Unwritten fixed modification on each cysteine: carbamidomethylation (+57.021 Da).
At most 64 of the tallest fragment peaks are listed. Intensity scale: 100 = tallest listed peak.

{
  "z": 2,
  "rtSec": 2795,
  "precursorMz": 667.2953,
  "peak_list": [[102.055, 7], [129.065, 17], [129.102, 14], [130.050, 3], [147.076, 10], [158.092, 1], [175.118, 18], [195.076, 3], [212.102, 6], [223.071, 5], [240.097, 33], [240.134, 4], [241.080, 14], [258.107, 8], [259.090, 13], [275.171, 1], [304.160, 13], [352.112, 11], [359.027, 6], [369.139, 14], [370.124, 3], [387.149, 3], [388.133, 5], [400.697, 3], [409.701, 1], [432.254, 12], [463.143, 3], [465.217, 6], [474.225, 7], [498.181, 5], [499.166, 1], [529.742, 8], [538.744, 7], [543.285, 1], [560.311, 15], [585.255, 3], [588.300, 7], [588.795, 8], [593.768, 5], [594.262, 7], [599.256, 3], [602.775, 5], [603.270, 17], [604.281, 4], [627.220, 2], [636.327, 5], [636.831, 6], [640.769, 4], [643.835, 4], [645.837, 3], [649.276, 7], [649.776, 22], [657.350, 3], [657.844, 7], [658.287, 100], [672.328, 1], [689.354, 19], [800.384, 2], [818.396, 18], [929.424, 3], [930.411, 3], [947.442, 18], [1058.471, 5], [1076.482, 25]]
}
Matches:
1) EQEEEEQKER 99%
Modified residues: none; Precursor error: -2.5 ppm
Peak identities: y1 = 175.12 | y2 = 304.16 | y3 = 432.25 | y4 = 560.31 | y5 = 689.35 | y6 = 818.40 | y6 2+ = 409.70 | y7 = 947.44 | y7 2+ = 474.23 | y8 = 1076.48 | y8 2+ = 538.74 | y9 2+ = 602.78 | b2 = 258.11 | b3 = 387.15 | y1-NH3 = 158.09 | y4-NH3 = 543.29 | y5-NH3 = 672.33 | y6-H2O = 800.38 | y6-H2O 2+ = 400.70 | y7-H2O = 929.42 | y7-NH3 = 930.41 | y7-H2O 2+ = 465.22 | y8-H2O = 1058.47 | y8-H2O 2+ = 529.74 | y9-H2O 2+ = 593.77 | y9-NH3 2+ = 594.26 | b2-H2O = 240.10 | b2-NH3 = 241.08 | b3-H2O = 369.14 | b3-NH3 = 370.12 | b4-H2O = 498.18 | b4-NH3 = 499.17 | b5-H2O = 627.22 | a1 = 102.06 | precursor-H2O 2+ = 658.29 | internal-EE = 259.09 | internal-EEE = 388.13

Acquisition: The analysed material came from Homo sapiens. Ions fragmented via HCD.